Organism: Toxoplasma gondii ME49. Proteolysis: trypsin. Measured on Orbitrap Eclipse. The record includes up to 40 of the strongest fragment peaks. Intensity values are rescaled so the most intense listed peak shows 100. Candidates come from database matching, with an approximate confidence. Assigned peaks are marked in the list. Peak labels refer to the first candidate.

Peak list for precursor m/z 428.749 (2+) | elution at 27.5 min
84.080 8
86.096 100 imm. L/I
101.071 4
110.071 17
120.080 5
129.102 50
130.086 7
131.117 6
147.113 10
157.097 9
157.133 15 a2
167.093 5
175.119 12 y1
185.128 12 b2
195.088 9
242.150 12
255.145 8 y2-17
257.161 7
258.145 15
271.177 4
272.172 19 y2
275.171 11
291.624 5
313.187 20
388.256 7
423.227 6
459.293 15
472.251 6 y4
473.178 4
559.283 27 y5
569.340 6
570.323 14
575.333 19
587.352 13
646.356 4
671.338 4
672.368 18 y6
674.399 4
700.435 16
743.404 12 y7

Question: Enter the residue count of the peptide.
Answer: 8 residues in total.

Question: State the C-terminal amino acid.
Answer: It is arginine (R).

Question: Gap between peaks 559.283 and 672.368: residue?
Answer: The observed gap, 113.085, agrees with the residue mass of leucine or isoleucine (L/I), 113.084.

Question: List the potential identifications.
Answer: LAISAEPR
Confidence: confident
Next best: none

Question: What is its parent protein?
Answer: subtilisin (SUB2, A0A125YTZ4), residues 1124 to 1131.

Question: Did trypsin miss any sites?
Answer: Missed cleavages: none.

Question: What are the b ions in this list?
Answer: b2.

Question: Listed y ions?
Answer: y1, y2, y4, y5, y6 and y7.